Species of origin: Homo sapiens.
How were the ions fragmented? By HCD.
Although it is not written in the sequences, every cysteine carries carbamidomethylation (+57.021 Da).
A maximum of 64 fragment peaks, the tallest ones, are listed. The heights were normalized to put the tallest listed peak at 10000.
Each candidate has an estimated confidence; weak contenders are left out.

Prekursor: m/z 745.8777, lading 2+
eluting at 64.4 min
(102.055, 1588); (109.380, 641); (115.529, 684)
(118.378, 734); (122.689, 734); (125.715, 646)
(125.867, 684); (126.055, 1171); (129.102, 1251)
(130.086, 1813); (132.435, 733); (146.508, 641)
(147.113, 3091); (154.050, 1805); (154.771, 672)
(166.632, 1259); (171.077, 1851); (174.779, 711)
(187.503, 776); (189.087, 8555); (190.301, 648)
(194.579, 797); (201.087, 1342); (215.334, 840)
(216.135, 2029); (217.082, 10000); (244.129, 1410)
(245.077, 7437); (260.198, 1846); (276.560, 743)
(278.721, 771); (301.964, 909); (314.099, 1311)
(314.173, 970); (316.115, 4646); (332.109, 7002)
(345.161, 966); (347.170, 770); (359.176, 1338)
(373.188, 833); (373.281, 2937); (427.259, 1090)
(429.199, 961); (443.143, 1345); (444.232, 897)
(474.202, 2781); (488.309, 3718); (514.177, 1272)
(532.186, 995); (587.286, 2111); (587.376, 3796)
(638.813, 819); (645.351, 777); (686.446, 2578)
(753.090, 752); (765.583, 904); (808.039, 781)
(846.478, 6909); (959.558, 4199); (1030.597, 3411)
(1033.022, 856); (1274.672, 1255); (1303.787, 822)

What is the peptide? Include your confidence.
#1 SEDEALCVVDLLK, probability 0.99

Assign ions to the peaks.
b2 217.08 | a2 189.09 | internal-ED 245.08 | b3 332.11 | y7 846.48 | internal-DEA 316.12 | y8 959.56 | y5 587.38 | y4 488.31 | y9 1030.60 | y1 147.11 | y3 373.28 | internal-EALC 474.20 | y6 686.45 | y2 260.20 | y1-NH3 130.09 | imm. E 102.06 | b4-H2O 443.14 | internal-EA 201.09 | internal-CVV 359.18 | b3-H2O 314.10 | b5-H2O 514.18 | y11 1274.67 | y1-H2O 129.10 | b5 532.19 | internal-EAL 314.17 | internal-ALC 345.16 | internal-DEAL 429.20 | internal-LCV 373.19